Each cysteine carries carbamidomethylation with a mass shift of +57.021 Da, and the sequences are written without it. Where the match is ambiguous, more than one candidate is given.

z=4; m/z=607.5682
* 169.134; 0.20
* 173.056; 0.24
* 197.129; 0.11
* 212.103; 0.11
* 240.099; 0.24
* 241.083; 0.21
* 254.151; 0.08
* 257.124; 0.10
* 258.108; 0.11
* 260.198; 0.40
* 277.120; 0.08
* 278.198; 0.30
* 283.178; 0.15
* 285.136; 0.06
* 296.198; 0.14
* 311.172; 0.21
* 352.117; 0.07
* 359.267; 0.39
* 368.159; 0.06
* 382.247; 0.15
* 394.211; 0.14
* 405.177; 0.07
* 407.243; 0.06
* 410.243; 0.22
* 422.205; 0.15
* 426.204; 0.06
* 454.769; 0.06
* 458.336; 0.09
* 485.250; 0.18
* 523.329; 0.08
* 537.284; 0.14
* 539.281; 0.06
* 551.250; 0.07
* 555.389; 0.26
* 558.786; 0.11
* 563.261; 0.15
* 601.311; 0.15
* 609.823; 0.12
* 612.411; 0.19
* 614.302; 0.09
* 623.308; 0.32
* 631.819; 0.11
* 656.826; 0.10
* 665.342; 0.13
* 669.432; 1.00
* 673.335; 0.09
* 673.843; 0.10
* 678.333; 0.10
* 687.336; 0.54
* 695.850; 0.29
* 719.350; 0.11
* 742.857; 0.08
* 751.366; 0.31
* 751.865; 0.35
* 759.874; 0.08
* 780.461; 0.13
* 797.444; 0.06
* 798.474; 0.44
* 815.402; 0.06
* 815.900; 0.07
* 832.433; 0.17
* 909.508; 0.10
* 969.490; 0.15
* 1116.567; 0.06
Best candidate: GDGPVHGVIHFEQQQEGGPVVLK (prob. 99%)
Modified residues: none
Calculated monoisotopic mass: 2426.2343 Da
Intensity explained: 75%
Backbone bonds with an ion: 17 of 22
Peak annotations:
* 169.134; 0.20 int PV-CO
* 173.056; 0.24 b2
* 197.129; 0.11 int PV
* 212.103; 0.11 int GGP
* 240.099; 0.24 int EQ-H2O
* 241.083; 0.21 none
* 254.151; 0.08 int GPV
* 257.124; 0.10 int QQ
* 258.108; 0.11 int EQ
* 260.198; 0.40 y2
* 277.120; 0.08 int FE
* 278.198; 0.30 y5²⁺
* 283.178; 0.15 none
* 285.136; 0.06 int HF
* 296.198; 0.14 int PVV
* 311.172; 0.21 int GGPV
* 352.117; 0.07 none
* 359.267; 0.39 y3
* 368.159; 0.06 none
* 382.247; 0.15 none
* 394.211; 0.14 none
* 405.177; 0.07 int FEQ
* 407.243; 0.06 int HGVI
* 410.243; 0.22 none
* 422.205; 0.15 none
* 426.204; 0.06 b5
* 454.769; 0.06 y9-H2O²⁺
* 458.336; 0.09 y4
* 485.250; 0.18 b10²⁺
* 523.329; 0.08 none
* 537.284; 0.14 none
* 539.281; 0.06 none
* 551.250; 0.07 none
* 555.389; 0.26 y5
* 558.786; 0.11 b11²⁺
* 563.261; 0.15 b6
* 601.311; 0.15 none
* 609.823; 0.12 none
* 612.411; 0.19 y6
* 614.302; 0.09 b12-H2O²⁺
* 623.308; 0.32 b12²⁺
* 631.819; 0.11 none
* 656.826; 0.10 none
* 665.342; 0.13 none
* 669.432; 1.00 y7
* 673.335; 0.09 none
* 673.843; 0.10 none
* 678.333; 0.10 b13-H2O²⁺
* 687.336; 0.54 b13²⁺
* 695.850; 0.29 none
* 719.350; 0.11 b8
* 742.857; 0.08 b14-NH3²⁺
* 751.366; 0.31 b14²⁺
* 751.865; 0.35 b14²⁺ 13C
* 759.874; 0.08 none
* 780.461; 0.13 y8-H2O
* 797.444; 0.06 none
* 798.474; 0.44 y8
* 815.402; 0.06 b15²⁺
* 815.900; 0.07 b15²⁺ 13C
* 832.433; 0.17 b9
* 909.508; 0.10 y9-NH3
* 969.490; 0.15 b10
* 1116.567; 0.06 b11

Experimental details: The digest was prepared with trypsin. Instrument for these spectra: Q Exactive HF.